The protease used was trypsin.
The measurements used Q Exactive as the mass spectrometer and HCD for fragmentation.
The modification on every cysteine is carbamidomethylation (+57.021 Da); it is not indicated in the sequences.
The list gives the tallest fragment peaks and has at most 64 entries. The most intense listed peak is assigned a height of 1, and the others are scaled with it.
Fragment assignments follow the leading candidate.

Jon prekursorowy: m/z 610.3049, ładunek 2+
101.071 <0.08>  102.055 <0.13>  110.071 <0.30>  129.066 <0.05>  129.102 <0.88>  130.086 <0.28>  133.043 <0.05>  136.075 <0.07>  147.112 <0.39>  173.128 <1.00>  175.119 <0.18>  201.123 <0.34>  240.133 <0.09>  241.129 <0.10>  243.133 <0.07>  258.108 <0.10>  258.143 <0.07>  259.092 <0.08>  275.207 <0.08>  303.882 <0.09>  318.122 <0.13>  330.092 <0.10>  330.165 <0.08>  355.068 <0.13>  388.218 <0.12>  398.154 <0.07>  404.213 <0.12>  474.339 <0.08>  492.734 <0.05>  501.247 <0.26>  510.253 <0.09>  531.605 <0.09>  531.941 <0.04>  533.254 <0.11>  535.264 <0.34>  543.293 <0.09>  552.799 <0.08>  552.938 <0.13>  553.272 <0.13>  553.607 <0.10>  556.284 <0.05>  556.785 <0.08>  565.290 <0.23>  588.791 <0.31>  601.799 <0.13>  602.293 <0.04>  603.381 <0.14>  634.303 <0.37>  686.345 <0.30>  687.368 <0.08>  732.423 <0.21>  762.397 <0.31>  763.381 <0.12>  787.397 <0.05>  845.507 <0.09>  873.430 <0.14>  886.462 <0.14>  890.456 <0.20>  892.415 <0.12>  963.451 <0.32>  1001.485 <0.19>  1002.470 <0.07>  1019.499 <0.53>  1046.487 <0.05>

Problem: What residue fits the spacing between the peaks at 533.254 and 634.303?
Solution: The gap amounts to 101.049; the matching residue is threonine (T) at residue mass 101.048.

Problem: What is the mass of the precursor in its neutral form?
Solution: The value is 1218.595 Da, the product of (m/z − 1.00728) and 2.

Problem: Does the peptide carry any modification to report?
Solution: No, there is none to report.

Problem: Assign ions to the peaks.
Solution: 147.112 [y1] | 404.213 [y4] | 533.254 [y5] | 634.303 [y6] | 762.397 [y7] | 890.456 [y8] | 1019.499 [y9] | 510.253 [y9++] | 201.123 [b2] | 330.165 [b3] | 687.368 [b6] | 873.430 [b8] | 129.102 [y1-H2O] | 130.086 [y1-NH3] | 258.143 [y2-H2O] | 1001.485 [y9-H2O] | 1002.470 [y9-NH3] | 501.247 [y9-H2O++] | 173.128 [a2] | 601.799 [p-NH3++] | 129.066 [int GA] | 243.133 [int IE] | 258.108 [int EQ] | 101.071 [imm(Q)] | 102.055 [imm(E)]

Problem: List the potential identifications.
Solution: SIEQKTEGAEK
Match confidence: 0.90